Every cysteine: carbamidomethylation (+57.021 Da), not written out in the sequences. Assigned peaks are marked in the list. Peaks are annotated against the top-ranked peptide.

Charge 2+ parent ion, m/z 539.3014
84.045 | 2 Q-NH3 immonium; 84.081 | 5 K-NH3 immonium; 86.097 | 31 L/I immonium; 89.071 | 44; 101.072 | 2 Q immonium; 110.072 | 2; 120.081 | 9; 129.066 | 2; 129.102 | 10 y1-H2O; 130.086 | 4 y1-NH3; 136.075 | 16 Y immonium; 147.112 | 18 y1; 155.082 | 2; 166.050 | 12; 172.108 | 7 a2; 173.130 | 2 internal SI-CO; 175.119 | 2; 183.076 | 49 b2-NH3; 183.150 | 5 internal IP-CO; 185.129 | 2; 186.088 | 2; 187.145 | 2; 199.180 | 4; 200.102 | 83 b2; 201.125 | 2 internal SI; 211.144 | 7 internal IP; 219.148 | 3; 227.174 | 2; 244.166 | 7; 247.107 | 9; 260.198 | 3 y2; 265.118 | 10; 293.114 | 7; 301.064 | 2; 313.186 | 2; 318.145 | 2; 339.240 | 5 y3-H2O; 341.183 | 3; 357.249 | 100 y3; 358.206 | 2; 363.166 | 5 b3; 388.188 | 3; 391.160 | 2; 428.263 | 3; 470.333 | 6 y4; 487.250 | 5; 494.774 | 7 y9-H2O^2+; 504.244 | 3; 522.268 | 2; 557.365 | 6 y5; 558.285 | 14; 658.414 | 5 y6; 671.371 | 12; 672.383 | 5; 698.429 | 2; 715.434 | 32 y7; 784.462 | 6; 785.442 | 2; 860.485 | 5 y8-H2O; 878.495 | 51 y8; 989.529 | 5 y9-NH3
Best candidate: AQYGTSIPLK - confident
Chemical formula: C49H80N12O15
Calculated mass: 1076.5866 Da
Explained intensity: 71%
Cleavages seen: 8 of 9
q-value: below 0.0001
Neutral mass: 1076.588 Da
Another precursor seems to contribute: EYLLAENPK, 2+, precursor 538.78. Ions: y2 244.166, b2 293.114, y3 358.206, y4 487.250, y5 558.285, y6 671.371

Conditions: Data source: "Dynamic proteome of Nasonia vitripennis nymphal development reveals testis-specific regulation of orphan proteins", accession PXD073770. The sample was sourced from Nasonia vitripennis. The proteins underwent trypsin digestion. The peptides were measured on Q Exactive HF.